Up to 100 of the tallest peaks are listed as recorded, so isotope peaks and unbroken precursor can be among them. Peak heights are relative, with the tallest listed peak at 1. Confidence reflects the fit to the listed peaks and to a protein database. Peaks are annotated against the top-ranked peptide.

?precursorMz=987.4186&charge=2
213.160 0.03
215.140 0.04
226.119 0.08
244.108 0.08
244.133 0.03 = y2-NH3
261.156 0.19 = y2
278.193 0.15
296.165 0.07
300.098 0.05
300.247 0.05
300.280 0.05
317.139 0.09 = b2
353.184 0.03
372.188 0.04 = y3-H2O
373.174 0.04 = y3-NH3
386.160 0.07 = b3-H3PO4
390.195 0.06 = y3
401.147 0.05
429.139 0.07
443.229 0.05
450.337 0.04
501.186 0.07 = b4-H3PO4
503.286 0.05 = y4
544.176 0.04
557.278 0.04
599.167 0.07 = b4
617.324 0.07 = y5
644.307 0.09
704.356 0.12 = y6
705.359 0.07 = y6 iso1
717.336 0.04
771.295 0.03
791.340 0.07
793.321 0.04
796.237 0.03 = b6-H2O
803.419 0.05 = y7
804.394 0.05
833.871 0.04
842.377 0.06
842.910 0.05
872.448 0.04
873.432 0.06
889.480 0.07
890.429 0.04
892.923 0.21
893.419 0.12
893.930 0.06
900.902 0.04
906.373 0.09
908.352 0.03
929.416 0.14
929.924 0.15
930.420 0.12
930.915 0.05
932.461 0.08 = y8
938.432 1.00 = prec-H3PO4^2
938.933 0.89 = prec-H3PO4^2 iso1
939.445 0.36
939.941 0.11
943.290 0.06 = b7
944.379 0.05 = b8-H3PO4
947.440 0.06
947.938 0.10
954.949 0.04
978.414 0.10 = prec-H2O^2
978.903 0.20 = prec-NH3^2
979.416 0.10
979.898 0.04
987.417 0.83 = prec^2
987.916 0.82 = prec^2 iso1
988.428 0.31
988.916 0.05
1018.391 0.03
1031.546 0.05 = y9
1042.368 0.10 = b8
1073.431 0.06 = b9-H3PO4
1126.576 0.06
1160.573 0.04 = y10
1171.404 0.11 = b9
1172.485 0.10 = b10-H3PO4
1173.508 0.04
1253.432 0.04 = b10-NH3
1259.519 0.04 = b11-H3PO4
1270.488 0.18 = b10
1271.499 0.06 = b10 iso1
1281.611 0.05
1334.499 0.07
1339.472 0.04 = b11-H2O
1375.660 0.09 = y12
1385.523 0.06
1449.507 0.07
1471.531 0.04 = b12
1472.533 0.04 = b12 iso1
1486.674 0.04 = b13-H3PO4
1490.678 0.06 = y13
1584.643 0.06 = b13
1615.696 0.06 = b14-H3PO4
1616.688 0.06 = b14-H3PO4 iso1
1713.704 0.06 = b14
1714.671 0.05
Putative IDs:
* RC[Carbamidomethyl]S[Phospho]DNTEVEVSNLENK, 0.99
Modified residues: carbamidomethylation on C2 and phosphorylation on S3
Molecular formula: C74H125N24O35PS
Precursor mass error: +1.5 ppm
Backbone bonds with an ion: 12 of 15
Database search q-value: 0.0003
Species: Homo sapiens
Neutral mass: 1972.823 Da
Order not shown by the fragments: R1-C2, N5-T6, N15-K16

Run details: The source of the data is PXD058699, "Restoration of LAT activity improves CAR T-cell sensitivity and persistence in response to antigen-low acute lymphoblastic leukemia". Sample origin: Homo sapiens. Sample details: strain: Jurkat (CD22BBz CAR clone) co-incubated with NALM6; material: cells; time: 15 min co-incubation; extract: phosphopeptides (TiO2 and Fe-NTA enrichment); fraction: high pH fraction 5. Proteolysis: trypsin. Run on Q Exactive HF-X, fragmented with HCD.